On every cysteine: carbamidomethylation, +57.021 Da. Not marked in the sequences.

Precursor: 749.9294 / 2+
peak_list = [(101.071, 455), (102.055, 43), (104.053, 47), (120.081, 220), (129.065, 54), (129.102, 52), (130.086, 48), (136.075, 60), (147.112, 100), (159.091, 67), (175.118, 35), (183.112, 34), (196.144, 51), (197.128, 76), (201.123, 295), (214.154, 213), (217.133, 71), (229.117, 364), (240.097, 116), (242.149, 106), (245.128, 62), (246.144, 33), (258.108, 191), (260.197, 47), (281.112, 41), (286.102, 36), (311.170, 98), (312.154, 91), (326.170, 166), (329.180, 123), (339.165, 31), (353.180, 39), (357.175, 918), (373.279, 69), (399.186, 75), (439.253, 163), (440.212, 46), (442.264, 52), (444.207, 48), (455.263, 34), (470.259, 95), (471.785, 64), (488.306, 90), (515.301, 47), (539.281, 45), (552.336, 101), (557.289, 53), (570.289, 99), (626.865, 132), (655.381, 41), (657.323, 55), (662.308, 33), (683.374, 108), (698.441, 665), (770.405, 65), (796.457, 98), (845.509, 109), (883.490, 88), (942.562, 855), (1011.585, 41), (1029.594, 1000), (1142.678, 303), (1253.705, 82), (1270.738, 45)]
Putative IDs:
* VEQISPFPLDLIK (confidence 0.99)
Mods: none | Formula: C71H115N15O20 | Calculated mass: 1497.8443 Da | Mass error: -0.0 ppm | Intensity explained: 86% | Backbone bonds with an ion: 10 of 12 | Neutral mass: 1497.844 Da
Explained peaks: 147.112 y1, 260.197 y2, 373.279 y3, 488.306 y4, 698.441 y6, 845.509 y7, 942.562 y8, 471.785 y8²⁺, 1029.594 y9, 515.301 y9²⁺, 1142.678 y10, 1270.738 y11, 229.117 b2, 357.175 b3, 470.259 b4, 557.289 b5, 129.102 y1-H2O, 130.086 y1-NH3, 1011.585 y9-H2O, 1253.705 y11-NH3, 626.865 y11-H2O²⁺, 339.165 b3-H2O, 539.281 b5-H2O, 201.123 a2, 329.180 a3, 442.264 a4, 214.154 int. QI-CO, 217.133 int. PF-CO, 240.097 int. EQ-H2O, 242.149 int. QI, 245.128 int. PF, 258.108 int. EQ, 326.170 int. PLD, 439.253 int. PLDL, 455.263 int. PFPL, 552.336 int. PLDLI, 570.289 int. PFPLD, 683.374 int. PFPLDL, 101.071 immonium Q, 102.055 immonium E, 120.081 immonium F

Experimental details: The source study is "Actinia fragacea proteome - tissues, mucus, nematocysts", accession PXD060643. The specimen is from Actinia fragacea. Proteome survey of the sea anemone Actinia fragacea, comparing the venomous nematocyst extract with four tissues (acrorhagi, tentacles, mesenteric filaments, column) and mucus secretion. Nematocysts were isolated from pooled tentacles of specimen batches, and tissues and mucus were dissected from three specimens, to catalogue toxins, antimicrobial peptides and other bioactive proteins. Recorded for this sample: material: nematocysts; extract: SDT buffer protein extract, trypsin digest. Proteolysis: trypsin. Spectra from Q Exactive HF.